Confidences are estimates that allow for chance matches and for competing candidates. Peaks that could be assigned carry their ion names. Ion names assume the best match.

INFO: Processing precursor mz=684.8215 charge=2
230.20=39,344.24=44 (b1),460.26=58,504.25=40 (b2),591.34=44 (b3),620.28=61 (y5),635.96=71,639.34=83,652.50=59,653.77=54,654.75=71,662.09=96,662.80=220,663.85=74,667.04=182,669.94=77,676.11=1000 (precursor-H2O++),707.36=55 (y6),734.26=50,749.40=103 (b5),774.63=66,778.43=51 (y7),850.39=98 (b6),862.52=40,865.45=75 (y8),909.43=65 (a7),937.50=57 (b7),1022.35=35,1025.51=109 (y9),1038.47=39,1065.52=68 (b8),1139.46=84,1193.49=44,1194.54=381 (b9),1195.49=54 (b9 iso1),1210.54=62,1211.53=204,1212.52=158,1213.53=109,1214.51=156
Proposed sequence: [+229.1629]-NC[+57.0215]SASTSQER, 99%
Calculated mass: 1367.6302 Da; Share of listed intensity explained: 52%; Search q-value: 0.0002; Neutral mass: 1367.628 Da; Order not shown by the fragments: none

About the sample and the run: The origin of the sample is Homo sapiens. The sample was digested using trypsin. Instrument: Orbitrap Fusion Lumos; fragmentation: CID. MS2 resolution: low (0.5 m/z tolerance).